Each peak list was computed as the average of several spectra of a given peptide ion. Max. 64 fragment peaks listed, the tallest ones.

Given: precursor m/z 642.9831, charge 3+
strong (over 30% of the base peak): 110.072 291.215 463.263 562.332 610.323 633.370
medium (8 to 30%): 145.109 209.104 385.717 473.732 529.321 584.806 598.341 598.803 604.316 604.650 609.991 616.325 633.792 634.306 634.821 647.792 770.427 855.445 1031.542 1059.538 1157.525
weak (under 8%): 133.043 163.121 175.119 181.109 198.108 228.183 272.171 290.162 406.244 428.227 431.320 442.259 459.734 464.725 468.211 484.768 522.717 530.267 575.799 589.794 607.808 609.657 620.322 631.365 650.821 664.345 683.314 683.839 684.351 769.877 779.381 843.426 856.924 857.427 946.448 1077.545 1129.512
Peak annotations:
mz,ion
291.215,y1 +K(itraq4)
406.244,y2 +D
463.263,y3 +G
562.332,y4 +V
633.370,y5 +A
770.427,y6 +H
385.717,y6++
442.259,y7++ +L
529.321,b3 +(itraq4)-RLD
522.717,b7++
1157.525,b8 +L
647.792,b9++ +H
683.314,b10++ +A
607.808,y10-NH3++
650.821,y11-H3PO4++
598.341,b4-H3PO4
946.448,b7-H3PO4
473.732,b7-H3PO4++
1059.538,b8-H3PO4
530.267,b8-H3PO4++
598.803,b9-H3PO4++
769.877,b13-H3PO4++
1129.512,a8
610.323,p-H3PO4+++
181.109,internal-HA-CO
209.104,internal-HA
110.072,imm H
133.043,imm C(cam)
145.109,tag ion
Plausible peptides:
#1 (itraq4)-RLDS(ph)STC(cam)LHAVGDK(itraq4), toss-up
#2 (itraq4)-RLDSS(ph)TC(cam)LHAVGDK(itraq4), long shot
#3 (itraq4)-RLDSST(ph)C(cam)LHAVGDK(itraq4), long shot
From protein: Glutamine--fructose-6-phosphate aminotransferase [isomerizing] 2 (Gfpt2, Q9Z2Z9)

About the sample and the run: This one is from Mus musculus. Ions fragmented via HCD.